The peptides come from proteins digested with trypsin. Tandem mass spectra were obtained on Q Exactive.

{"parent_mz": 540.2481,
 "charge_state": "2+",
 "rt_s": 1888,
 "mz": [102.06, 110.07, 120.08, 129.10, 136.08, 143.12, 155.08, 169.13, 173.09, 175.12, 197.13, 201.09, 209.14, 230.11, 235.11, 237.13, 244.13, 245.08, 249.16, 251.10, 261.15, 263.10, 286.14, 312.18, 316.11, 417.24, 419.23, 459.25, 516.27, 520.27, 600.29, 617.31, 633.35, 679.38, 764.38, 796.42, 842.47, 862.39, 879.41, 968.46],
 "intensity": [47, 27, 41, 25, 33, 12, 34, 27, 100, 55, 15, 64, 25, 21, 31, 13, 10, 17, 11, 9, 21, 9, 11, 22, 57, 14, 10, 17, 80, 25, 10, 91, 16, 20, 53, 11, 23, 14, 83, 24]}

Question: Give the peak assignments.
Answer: 102.06 imm. E | 110.07 imm. H | 120.08 imm. F | 173.09 a2 | 175.12 y1 | 201.09 b2 | 235.11 internal DF-CO | 245.08 internal ED | 263.10 internal DF | 312.18 y2 | 316.11 b3 | 459.25 y3 | 516.27 y4 | 600.29 y5-NH3 | 617.31 y5 | 764.38 y6 | 862.39 y7-NH3 | 879.41 y7

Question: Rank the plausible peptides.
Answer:
  AEDFTGFHR, 0.99